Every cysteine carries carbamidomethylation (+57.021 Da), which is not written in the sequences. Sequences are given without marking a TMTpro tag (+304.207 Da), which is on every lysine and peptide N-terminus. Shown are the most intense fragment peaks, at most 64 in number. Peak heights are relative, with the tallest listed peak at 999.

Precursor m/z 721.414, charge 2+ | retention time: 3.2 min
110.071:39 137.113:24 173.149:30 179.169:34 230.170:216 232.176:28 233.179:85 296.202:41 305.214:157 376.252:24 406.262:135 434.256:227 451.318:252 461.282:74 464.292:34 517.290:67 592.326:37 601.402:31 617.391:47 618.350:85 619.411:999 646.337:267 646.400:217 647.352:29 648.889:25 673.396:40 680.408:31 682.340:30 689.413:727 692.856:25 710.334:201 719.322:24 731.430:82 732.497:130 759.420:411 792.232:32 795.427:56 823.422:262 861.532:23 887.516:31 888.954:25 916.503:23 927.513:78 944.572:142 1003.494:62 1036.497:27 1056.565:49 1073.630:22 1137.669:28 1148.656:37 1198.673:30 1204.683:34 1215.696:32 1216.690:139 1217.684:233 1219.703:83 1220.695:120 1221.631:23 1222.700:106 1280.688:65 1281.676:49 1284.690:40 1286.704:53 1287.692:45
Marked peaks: 451.318 [y_1]; 619.411 [y_3]; 732.497 [y_4]; 861.532 [y_5]; 434.256 [b_1]; 710.334 [b_3]; 823.422 [b_4]; 601.402 [y_3-H2O]; 944.572 [y_6-CH4SO]; 517.290 [b_2-CH4SO]; 646.337 [b_3-CH4SO]; 759.420 [b_4-CH4SO]; 927.513 [b_6-CH4SO]; 406.262 [a_1]; 682.340 [a_3]; 795.427 [a_4]; 689.413 [parent-CH4SO++]; 305.214 [intact tag]
Match: EM(ox)ELPAK, 99%
Chemical formula: C51[13C]14H110N10[15N]4O19S
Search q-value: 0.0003
Species: Homo sapiens
Precursor neutral mass: 1440.813 Da

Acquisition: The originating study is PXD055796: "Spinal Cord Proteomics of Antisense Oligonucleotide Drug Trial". Source species: Homo sapiens. Recorded for this sample: run type: fraction series; material: spinal cord tissue; extract: high-pH reversed-phase peptide fraction; fraction: 62. Digestion of the proteins employed trypsin. Spectra from Orbitrap Astral, fragmentation method HCD.